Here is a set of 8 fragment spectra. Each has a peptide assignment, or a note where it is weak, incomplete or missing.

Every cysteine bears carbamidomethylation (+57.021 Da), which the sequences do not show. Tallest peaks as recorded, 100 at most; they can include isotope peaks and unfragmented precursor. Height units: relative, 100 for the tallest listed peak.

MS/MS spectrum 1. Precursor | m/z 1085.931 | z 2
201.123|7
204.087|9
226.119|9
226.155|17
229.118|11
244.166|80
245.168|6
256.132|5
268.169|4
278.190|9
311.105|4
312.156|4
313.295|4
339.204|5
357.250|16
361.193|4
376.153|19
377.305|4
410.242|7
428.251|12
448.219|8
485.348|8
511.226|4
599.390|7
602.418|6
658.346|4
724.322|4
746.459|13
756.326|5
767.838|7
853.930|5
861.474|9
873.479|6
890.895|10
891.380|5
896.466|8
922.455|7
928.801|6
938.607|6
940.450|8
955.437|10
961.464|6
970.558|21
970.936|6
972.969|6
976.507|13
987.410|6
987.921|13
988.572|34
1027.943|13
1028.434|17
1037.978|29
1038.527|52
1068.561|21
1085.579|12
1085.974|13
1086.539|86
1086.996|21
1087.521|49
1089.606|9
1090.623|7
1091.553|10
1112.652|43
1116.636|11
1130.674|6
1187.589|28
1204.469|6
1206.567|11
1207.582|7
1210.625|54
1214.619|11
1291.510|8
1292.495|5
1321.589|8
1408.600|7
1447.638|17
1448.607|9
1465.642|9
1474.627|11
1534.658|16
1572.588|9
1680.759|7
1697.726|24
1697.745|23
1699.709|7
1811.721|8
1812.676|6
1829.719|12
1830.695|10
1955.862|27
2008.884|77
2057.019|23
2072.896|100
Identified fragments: {"244.166": "y2 +PK", "357.250": "y3 +L", "485.348": "y4 +K", "599.390": "y5 +N", "746.459": "y6 +F", "861.474": "y7 +D", "976.507": "y8 +D", "1091.553": "y9 +D", "1206.567": "y10 +D", "1321.589": "y11 +D", "1408.600": "y12 +S", "1465.642": "y13 +G", "229.118": "b2 +VE", "376.153": "b3 +M[Oxidation]", "226.155": "y2-H2O", "1447.638": "y13-H2O", "1448.607": "y13-NH3", "724.322": "y13-H2O++", "1534.658": "y14-H3PO4", "767.838": "y14-H3PO4++", "1697.726": "y15-H3PO4", "987.410": "y17-H3PO4++", "312.156": "b3-CH4SO", "1829.719": "b16-H3PO4", "201.123": "a2", "245.168": "y2 isotope"}
Potential peptides:
  VEM[Oxidation]YS[Phospho]GSDDDDDFNKLPK	50%
  VEM[Oxidation]YSGS[Phospho]DDDDDFNKLPK	45%
Same sequence; the site is what is uncertain.

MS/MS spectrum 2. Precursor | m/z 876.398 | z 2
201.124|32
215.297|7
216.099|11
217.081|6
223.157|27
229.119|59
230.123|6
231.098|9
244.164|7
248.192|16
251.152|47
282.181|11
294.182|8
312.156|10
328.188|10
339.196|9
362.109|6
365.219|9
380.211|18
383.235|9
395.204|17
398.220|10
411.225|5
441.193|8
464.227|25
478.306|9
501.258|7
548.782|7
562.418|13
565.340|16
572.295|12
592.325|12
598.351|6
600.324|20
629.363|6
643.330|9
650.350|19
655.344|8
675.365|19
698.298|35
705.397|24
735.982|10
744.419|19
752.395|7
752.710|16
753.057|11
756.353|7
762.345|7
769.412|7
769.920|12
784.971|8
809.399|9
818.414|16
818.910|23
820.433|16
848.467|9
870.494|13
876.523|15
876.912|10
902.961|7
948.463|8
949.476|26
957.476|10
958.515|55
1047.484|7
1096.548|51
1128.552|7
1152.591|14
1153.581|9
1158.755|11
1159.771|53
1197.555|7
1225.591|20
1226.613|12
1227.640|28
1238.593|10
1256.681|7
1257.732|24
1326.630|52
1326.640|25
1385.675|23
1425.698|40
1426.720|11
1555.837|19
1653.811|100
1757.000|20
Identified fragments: {"395.204": "y3 +GYR", "762.345": "y12++", "229.119": "b2 +VE", "328.188": "b3 +V", "464.227": "y4-H3PO4", "592.325": "y5-H3PO4", "705.397": "y6-H3PO4", "820.433": "y7-H3PO4", "949.476": "y8-H3PO4", "1096.548": "y9-H3PO4", "548.782": "y9-H3PO4++", "1225.591": "y10-H3PO4", "1326.630": "y11-H3PO4", "1425.698": "y12-H3PO4", "411.225": "b4-H2O", "201.124": "a2", "230.123": "b2 isotope"}
Potential peptides:
  VEVTEFEDIKS[Phospho]GYR	98%

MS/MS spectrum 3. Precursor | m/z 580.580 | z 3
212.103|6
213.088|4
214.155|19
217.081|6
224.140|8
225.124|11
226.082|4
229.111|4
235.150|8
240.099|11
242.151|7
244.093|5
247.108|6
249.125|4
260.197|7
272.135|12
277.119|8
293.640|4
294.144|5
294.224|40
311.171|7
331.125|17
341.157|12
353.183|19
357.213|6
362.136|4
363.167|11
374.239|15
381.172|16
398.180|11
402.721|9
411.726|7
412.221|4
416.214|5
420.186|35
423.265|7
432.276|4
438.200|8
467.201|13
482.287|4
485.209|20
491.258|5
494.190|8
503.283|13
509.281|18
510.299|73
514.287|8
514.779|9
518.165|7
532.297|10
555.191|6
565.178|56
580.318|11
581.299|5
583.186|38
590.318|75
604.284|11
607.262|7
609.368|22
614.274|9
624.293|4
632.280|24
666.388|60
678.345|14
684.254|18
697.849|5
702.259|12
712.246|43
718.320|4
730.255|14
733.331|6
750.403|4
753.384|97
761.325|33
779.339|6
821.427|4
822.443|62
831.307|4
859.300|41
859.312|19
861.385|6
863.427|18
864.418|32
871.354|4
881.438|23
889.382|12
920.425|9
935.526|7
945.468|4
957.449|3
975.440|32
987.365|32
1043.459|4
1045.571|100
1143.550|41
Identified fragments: {"260.197": "y2 +IK", "374.239": "y3 +N", "503.283": "y4 +E", "590.318": "y5 +S", "753.384": "y6 +Y", "881.438": "y7 +Q", "272.135": "b2 +RD", "583.186": "b5 +S[Phospho]GS", "730.255": "b6 +F", "859.300": "b7 +E", "987.365": "b8 +Q", "494.190": "b8++", "357.213": "y3-NH3", "863.427": "y7-H2O", "864.418": "y7-NH3", "614.274": "y10-NH3++", "341.157": "b3-H3PO4", "398.180": "b4-H3PO4", "485.209": "b5-H3PO4", "565.178": "b5-H2O", "632.280": "b6-H3PO4", "712.246": "b6-H2O", "761.325": "b7-H3PO4", "381.172": "b7-H3PO4++", "889.382": "b8-H3PO4", "555.191": "a5", "702.259": "a6", "831.307": "a7", "217.081": "internal SE", "226.082": "internal EN-H2O", "244.093": "internal EN", "249.125": "internal FE-CO", "277.119": "internal FE", "331.125": "internal SEN"}
Potential peptides:
  RDS[Phospho]GSFEQYSENIK	98%

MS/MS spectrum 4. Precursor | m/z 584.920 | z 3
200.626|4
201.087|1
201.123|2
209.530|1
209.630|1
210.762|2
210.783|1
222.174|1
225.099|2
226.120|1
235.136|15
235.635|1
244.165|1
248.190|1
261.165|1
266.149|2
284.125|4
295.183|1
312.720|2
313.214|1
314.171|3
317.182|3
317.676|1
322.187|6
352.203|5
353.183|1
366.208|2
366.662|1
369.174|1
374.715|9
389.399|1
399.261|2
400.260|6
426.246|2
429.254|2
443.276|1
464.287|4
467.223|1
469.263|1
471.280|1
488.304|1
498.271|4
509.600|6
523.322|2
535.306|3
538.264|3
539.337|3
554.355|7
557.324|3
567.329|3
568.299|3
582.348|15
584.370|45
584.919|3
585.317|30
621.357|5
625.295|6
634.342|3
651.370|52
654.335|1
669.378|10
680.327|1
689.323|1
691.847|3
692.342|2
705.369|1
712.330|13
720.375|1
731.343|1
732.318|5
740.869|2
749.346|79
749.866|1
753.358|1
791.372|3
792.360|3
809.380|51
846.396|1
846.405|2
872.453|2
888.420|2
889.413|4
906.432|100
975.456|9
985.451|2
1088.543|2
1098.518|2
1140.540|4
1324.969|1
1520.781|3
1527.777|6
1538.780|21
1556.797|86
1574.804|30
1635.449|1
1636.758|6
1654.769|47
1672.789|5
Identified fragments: {"467.223": "y3 +YER", "538.264": "y4 +A", "625.295": "y5 +S", "712.330": "y6 +S", "809.380": "y7 +P", "906.432": "y8 +P", "313.214": "b2 +RR", "200.626": "b3++ +S", "284.125": "b4++ +S[Phospho]", "680.327": "b5 +L", "791.372": "y7-H2O", "792.360": "y7-NH3", "888.420": "y8-H2O", "889.413": "y8-NH3", "975.456": "y9-H3PO4", "1088.543": "y10-H3PO4", "469.263": "b4-H3PO4", "235.136": "b4-H3PO4++", "582.348": "b5-H3PO4", "749.346": "b6-H3PO4", "846.396": "b7-H3PO4", "584.919": "prec+++", "235.635": "b4-H3PO4++ isotope"}
Potential peptides:
  RRSS[Phospho]LS[Phospho]PPSSAYER	70%
  RRS[Phospho]SLS[Phospho]PPSSAYER	25%
Same sequence; the site is what is uncertain.

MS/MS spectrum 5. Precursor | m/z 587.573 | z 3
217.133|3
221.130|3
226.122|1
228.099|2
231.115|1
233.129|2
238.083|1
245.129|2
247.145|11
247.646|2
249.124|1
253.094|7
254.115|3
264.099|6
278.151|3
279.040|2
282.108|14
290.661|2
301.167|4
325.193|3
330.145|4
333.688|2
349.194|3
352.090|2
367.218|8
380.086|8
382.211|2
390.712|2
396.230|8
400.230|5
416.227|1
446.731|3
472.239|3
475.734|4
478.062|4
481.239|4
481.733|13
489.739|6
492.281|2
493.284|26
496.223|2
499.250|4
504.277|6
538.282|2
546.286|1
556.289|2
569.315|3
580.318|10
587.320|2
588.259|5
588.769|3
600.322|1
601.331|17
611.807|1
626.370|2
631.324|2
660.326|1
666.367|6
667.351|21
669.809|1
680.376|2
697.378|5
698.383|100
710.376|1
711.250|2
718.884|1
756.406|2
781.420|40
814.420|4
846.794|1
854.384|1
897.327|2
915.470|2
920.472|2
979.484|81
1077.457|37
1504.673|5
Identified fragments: {"400.230": "y3 +PQR", "854.384": "y7", "496.223": "y8++ +H", "669.809": "y11++ +YPS", "556.289": "y5-H3PO4", "756.406": "y7-H3PO4", "1504.673": "y13-H3PO4", "228.099": "b3-H3PO4"}
Potential peptides:
  SAS[Phospho]PYPSHSLSS[Phospho]PQR	45%
  S[Phospho]ASPYPSHSLSS[Phospho]PQR	15%
  SAS[Phospho]PYPSHSLS[Phospho]SPQR	15%
  S[Phospho]ASPYPSHSLS[Phospho]SPQR	5%
Same sequence; the site is what is uncertain.

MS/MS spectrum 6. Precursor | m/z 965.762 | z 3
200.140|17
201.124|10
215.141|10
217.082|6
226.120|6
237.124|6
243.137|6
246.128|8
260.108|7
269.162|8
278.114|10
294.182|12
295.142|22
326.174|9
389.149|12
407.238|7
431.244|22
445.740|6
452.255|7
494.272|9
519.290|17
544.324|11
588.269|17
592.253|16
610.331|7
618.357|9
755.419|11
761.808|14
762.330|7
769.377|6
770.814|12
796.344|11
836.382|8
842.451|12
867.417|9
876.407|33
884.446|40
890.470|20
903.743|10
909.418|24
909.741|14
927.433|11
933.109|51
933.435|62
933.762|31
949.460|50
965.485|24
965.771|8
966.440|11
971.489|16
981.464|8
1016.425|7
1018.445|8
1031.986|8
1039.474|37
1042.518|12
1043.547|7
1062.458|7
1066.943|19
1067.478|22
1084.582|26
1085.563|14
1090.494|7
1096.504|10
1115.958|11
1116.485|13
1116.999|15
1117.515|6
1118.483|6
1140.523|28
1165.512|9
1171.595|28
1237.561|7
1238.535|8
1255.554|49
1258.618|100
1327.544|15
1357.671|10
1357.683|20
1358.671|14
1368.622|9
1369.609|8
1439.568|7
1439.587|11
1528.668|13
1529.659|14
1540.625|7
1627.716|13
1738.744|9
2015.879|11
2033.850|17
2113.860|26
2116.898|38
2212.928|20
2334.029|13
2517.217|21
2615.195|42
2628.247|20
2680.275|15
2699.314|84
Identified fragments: {"519.290": "y5", "618.357": "y6 +V", "755.419": "y7 +H", "842.451": "y8 +S", "971.489": "y9 +E", "1042.518": "y10 +A", "1258.618": "y12 +SE", "1357.671": "y13 +V", "201.124": "b2 +VT", "295.142": "b5-H2O++", "1327.544": "b11-H3PO4", "1090.494": "b19-H3PO4++", "933.109": "prec-H3PO4+++", "965.771": "prec+++", "933.435": "prec-H3PO4+++ isotope", "933.762": "prec-H3PO4+++ 2nd isotope", "1358.671": "y13 isotope"}
Potential peptides:
  VTPT[Phospho]KES[Phospho]YTEEIVSEAESHVSGISR	25%
  VTPT[Phospho]KESY[Phospho]TEEIVSEAESHVSGISR	15%
  VTPTKES[Phospho]Y[Phospho]TEEIVSEAESHVSGISR	10%
  VT[Phospho]PTKES[Phospho]YTEEIVSEAESHVSGISR	10%
Same sequence; the site is what is uncertain.

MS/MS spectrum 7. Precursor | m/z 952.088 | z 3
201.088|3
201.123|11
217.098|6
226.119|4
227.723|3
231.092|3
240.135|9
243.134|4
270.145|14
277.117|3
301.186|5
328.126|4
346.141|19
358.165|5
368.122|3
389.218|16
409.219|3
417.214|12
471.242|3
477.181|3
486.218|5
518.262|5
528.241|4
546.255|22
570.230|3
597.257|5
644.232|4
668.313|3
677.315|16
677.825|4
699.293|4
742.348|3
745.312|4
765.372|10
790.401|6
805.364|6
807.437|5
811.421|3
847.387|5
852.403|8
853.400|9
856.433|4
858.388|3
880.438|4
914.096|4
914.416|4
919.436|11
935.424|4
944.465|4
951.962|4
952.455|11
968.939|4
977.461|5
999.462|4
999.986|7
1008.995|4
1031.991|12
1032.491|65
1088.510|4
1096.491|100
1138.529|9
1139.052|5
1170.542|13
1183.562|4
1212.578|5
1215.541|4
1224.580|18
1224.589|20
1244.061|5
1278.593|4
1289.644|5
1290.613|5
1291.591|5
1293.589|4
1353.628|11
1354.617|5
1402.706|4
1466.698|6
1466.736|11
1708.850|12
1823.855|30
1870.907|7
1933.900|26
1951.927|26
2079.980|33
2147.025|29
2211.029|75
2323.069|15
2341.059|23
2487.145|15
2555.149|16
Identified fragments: {"409.219": "y3 +YAR", "668.313": "y5 +MQ", "765.372": "y6 +P", "852.403": "y7 +S", "1096.491": "y9 +PM[Oxidation]", "1224.589": "y10 +K", "1353.628": "y11 +E", "677.315": "y11++", "1466.698": "y12 +I", "790.401": "y13++ +L", "1708.850": "y14 +E", "1823.855": "y15 +D", "1951.927": "y16 +Q", "2079.980": "y17 +Q", "2211.029": "y18 +M", "1170.542": "y19++ +E", "2487.145": "y20 +F", "1244.061": "y20++", "201.123": "b2 +SL", "368.122": "b3 +S[Phospho]", "644.232": "b5 +FE", "1032.491": "y9-CH4SO", "1402.706": "y12-CH4SO", "1933.900": "y16-H2O", "1031.991": "y17-NH3++", "2147.025": "y18-CH4SO", "2323.069": "y19-NH3", "1278.593": "y21-H3PO4++", "270.145": "b3-H3PO4", "417.214": "b4-H3PO4", "546.255": "b5-H3PO4", "805.364": "b7-H3PO4", "1291.591": "b22-H3PO4++", "919.436": "prec-H3PO4+++", "243.134": "internal EL", "277.117": "internal FE", "471.242": "internal DELI", "486.218": "internal QDEL"}
Potential peptides:
  SLS[Phospho]FEMQQDELIEKPM[Oxidation]SPMQYAR	95%

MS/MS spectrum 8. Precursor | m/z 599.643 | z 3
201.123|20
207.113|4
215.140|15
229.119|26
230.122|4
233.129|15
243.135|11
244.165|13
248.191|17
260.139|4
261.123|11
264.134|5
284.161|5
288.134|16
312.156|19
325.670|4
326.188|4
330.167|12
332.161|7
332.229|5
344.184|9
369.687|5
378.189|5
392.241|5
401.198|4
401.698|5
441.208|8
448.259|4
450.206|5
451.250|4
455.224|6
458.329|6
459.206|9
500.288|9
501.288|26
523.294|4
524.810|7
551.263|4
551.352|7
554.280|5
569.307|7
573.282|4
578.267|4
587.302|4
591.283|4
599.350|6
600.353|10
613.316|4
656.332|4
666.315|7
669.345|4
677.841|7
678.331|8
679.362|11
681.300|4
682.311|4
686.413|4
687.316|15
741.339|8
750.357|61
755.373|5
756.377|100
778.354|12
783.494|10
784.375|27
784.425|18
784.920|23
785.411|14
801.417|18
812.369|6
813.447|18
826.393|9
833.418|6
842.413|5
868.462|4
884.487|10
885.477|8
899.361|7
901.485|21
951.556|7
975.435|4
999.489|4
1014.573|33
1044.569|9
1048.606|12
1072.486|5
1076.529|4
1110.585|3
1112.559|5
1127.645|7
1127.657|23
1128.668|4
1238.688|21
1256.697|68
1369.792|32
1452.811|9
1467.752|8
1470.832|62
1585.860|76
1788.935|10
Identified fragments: {"332.229": "y3 +GKK", "1112.559": "y9", "613.316": "y10++ +I", "677.841": "y11++ +E", "1467.752": "y12 +I", "784.920": "y13++ +T", "842.413": "y14++ +D", "229.119": "b2 +ID", "330.167": "b3 +T", "901.485": "y8-H3PO4", "451.250": "y8-H3PO4++", "1014.573": "y9-H3PO4", "1127.657": "y10-H3PO4", "1256.697": "y11-H3PO4", "1369.792": "y12-H3PO4", "1470.832": "y13-H3PO4", "1585.860": "y14-H3PO4", "833.418": "y14-H2O++", "312.156": "b3-H2O", "554.280": "b5-H2O", "201.123": "a2", "344.184": "internal TIE", "230.122": "b2 isotope", "1128.668": "y10-H3PO4 isotope"}
Potential peptides:
  IDTIEIITDRQS[Phospho]GKK	75%
  IDTIEIIT[Phospho]DRQSGKK	25%
Same sequence; the site is what is uncertain.

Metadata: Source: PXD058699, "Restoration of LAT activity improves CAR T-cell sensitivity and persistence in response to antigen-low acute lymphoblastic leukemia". The sample was prepared from Homo sapiens. Cleavage enzyme: trypsin. Tandem mass spectra were obtained on Q Exactive HF-X. The software merged each recognised isotope cluster into one peak at charge 1.